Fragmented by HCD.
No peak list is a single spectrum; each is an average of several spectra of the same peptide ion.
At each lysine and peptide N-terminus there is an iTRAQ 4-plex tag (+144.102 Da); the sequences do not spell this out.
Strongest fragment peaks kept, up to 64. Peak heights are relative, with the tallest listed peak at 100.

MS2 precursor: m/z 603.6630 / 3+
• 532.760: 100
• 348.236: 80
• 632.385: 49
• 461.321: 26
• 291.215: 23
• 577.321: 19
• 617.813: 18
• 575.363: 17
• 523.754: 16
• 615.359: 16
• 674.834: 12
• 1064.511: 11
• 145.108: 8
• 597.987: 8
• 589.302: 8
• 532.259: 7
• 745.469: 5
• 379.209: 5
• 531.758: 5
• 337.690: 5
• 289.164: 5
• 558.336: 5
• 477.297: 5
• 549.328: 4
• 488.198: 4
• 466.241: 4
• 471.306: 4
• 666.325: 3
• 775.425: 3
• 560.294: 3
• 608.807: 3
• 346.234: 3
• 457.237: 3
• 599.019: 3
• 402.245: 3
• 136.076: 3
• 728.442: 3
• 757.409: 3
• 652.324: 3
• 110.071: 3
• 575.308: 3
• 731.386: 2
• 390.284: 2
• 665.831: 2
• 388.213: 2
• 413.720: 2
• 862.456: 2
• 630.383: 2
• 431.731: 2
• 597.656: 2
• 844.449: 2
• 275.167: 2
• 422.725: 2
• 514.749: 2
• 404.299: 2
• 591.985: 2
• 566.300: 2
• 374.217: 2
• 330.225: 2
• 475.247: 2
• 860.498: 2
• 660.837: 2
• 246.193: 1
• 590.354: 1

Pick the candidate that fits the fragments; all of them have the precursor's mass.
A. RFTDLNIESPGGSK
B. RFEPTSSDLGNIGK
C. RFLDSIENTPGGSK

B = RFEPTSSDLGNIGK.

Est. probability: 99%
Fragment annotation:
145.108: intact tag
289.164: b3²⁺
291.215: y1
330.225: y2-H2O
337.690: b4²⁺
348.236: y2
379.209: b5-H2O²⁺
388.213: b5²⁺
422.725: b6-H2O²⁺
431.731: b6²⁺
461.321: y3
466.241: b7-H2O²⁺
475.247: b7²⁺
488.198: PTSSD internal
523.754: b8-H2O²⁺
532.760: b8²⁺
549.328: a3
558.336: y4-NH3
560.294: b3-NH3
575.363: y4
577.321: b3
589.302: b9²⁺
597.656: prec-H2O³⁺
597.987: prec-NH3³⁺
608.807: b10-H2O²⁺
615.359: y5-NH3
617.813: b10²⁺
632.385: y5
665.831: b11-H2O²⁺
666.325: b11-NH3²⁺
674.834: b11²⁺
728.442: y6-NH3
745.469: y6
757.409: b5-H2O
775.425: b5
844.449: b6-H2O
860.498: y7
862.456: b6
1064.511: b8